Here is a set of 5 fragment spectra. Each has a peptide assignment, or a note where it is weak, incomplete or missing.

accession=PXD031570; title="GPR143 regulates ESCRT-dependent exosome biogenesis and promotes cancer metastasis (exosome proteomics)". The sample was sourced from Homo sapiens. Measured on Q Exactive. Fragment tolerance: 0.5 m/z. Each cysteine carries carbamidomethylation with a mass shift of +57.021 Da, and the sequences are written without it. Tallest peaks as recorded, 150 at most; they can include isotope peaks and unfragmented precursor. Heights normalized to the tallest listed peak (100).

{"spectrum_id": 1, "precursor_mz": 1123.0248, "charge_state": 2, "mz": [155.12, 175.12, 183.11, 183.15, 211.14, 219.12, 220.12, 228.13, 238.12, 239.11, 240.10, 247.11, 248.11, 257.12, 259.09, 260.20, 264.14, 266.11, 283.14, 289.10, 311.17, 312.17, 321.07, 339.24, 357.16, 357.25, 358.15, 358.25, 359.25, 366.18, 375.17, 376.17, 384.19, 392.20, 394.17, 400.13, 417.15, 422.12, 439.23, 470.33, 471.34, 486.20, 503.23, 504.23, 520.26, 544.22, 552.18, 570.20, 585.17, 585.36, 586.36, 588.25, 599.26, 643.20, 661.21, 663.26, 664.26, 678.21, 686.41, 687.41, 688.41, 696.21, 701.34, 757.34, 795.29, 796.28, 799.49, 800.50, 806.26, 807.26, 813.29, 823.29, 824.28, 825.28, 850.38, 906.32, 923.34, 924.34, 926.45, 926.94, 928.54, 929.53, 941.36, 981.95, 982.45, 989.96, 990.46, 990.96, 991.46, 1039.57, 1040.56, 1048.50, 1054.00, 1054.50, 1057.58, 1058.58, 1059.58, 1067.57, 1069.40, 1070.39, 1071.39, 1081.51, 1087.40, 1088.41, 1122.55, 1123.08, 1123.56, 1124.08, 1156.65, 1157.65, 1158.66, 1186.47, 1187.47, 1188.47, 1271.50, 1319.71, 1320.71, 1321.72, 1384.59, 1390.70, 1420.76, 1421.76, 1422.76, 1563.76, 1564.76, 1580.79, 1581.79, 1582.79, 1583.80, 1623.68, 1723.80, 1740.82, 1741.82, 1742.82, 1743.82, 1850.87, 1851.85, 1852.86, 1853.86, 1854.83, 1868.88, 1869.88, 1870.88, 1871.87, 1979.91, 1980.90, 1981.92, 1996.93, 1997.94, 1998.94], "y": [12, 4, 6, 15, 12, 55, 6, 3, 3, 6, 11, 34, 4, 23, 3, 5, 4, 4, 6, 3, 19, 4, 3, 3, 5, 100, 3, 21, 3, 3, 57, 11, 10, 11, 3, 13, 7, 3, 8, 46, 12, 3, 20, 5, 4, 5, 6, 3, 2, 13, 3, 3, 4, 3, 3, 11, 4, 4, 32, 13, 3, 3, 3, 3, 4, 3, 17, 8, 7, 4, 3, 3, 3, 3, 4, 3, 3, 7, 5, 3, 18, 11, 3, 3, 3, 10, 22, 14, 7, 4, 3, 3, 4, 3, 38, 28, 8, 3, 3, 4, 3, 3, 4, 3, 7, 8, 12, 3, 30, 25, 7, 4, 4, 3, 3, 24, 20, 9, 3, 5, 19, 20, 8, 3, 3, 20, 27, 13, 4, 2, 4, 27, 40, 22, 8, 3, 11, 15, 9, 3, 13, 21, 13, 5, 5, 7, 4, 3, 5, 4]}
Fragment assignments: no ion series assigned
Best candidate: unidentified

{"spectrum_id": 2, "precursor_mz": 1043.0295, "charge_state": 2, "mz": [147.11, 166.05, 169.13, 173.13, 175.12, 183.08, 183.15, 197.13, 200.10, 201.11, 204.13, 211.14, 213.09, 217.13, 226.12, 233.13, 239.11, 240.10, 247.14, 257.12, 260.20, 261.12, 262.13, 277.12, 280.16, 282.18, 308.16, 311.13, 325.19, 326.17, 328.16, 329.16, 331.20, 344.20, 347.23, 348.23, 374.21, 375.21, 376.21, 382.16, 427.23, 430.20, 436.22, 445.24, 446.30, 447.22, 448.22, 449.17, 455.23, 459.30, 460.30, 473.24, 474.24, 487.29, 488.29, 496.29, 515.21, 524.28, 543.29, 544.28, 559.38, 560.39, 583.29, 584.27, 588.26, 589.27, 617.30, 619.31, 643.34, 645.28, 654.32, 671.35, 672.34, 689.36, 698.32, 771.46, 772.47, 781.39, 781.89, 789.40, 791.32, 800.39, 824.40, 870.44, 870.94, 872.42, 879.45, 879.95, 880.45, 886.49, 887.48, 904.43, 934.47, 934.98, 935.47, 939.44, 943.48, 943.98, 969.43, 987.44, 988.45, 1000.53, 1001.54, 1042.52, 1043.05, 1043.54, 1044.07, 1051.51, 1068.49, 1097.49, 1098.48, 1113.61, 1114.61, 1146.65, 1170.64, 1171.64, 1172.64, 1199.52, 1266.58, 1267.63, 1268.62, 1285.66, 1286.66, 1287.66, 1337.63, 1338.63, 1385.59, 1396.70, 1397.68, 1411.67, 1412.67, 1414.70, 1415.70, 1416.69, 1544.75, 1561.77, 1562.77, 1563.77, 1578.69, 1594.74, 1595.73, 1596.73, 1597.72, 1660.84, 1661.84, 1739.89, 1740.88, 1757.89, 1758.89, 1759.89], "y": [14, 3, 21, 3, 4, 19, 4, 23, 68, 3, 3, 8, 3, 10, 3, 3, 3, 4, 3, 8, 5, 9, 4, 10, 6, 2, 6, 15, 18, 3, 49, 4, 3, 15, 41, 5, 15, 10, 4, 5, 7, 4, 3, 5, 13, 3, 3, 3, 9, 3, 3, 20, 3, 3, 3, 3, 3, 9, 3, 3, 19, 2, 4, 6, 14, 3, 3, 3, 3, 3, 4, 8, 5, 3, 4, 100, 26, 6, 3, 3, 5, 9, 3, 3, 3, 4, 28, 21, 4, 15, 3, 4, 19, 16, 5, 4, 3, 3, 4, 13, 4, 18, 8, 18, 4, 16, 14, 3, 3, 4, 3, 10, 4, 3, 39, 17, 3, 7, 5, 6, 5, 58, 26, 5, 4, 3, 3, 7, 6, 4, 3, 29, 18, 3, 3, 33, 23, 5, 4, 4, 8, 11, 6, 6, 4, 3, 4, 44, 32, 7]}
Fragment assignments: 147.11 is y1, 200.10 is a2, 211.14 is b2-NH3, 331.20 is y3-H2O, 446.30 is y4, 447.22 is y4 M+1, 473.24 is b9-H3PO4++, 559.38 is y5, 560.39 is y5 M+1, 771.46 is b14-H3PO4++, 789.40 is b8-H3PO4, 800.39 is y7, 870.44 is b8-NH3, 1267.63 is b11-H2O, 1285.66 is b11, 1286.66 is b11 M+1, 1396.70 is b12-NH3, 1397.68 is b12-NH3 M+1
Best candidate: [+42.0106]-QGS[+79.9663]QPAPVRKNQLLPSDK
Probability correct: 0.99

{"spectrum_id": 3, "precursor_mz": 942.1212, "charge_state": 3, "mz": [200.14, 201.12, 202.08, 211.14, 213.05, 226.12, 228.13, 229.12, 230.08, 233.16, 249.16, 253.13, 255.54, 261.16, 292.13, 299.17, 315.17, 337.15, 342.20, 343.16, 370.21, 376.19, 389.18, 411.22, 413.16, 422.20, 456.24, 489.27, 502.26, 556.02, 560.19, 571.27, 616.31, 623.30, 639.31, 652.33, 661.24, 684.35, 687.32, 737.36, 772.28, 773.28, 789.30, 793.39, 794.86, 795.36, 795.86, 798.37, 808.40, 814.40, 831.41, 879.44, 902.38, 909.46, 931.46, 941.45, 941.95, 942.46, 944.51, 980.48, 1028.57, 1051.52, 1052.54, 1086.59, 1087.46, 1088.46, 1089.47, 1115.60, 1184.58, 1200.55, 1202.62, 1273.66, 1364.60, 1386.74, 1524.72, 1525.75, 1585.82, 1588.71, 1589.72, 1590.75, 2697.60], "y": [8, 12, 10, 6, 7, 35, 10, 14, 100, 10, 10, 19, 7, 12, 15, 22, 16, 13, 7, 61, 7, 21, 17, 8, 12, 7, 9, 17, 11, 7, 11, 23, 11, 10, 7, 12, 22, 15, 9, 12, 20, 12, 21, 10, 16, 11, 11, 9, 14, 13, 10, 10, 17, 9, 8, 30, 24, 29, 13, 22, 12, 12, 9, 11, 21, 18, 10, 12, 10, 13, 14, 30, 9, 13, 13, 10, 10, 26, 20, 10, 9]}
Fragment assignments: no ion series assigned
Best candidate: none found

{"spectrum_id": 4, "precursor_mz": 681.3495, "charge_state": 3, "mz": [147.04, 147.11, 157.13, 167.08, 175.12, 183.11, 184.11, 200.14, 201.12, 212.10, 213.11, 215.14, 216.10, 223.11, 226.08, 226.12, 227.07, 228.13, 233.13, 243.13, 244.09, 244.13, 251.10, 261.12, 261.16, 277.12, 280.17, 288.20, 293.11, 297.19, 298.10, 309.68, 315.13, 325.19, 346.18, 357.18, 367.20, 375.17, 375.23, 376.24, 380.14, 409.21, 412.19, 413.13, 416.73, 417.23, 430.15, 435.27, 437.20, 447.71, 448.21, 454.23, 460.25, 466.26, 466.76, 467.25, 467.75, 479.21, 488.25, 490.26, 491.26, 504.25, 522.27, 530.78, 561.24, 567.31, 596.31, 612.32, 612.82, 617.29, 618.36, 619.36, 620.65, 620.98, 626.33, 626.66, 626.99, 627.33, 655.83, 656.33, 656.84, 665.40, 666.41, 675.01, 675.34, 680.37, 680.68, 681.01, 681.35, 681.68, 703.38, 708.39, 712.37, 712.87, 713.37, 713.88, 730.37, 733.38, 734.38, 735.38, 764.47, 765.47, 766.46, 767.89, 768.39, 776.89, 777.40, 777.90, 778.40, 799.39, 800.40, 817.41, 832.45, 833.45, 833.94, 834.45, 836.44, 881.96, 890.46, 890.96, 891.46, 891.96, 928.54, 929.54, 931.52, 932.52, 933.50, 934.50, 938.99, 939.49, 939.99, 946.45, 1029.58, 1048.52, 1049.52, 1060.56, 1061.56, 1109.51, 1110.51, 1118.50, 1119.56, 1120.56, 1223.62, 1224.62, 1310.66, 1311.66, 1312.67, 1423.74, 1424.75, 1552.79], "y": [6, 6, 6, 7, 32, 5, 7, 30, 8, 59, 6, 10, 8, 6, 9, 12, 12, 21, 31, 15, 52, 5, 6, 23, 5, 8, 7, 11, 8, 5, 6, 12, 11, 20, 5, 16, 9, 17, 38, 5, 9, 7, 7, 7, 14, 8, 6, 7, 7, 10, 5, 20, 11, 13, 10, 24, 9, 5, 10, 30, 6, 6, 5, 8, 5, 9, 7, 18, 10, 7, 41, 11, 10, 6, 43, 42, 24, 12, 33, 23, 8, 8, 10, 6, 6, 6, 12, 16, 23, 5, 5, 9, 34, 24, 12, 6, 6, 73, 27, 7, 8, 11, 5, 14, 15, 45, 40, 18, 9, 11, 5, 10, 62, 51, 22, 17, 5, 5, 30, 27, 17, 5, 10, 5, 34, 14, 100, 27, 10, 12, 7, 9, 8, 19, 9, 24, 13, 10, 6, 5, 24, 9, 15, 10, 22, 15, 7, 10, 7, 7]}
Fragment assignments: no ion series assigned
Best candidate: no peptide assigned

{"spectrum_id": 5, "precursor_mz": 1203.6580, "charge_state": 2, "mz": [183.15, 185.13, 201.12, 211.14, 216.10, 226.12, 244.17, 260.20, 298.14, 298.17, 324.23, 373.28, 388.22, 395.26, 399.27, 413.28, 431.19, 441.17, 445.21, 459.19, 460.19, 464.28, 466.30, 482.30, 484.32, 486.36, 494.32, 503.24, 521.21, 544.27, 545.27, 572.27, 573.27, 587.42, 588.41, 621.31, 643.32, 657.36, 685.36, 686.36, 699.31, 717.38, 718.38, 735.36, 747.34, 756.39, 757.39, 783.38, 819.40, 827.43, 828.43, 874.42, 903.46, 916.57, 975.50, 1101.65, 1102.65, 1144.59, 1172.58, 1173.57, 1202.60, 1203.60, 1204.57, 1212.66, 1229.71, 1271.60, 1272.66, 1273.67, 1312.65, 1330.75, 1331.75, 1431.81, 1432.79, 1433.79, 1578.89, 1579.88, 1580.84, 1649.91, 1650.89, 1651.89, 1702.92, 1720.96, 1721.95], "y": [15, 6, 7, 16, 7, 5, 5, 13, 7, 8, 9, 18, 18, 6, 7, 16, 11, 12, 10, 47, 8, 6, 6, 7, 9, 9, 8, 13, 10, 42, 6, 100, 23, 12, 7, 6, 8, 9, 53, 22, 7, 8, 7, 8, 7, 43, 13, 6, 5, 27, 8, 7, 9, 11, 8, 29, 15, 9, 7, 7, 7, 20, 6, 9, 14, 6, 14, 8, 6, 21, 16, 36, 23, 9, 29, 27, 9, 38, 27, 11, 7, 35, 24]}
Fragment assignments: no ion series assigned
Best candidate: unidentified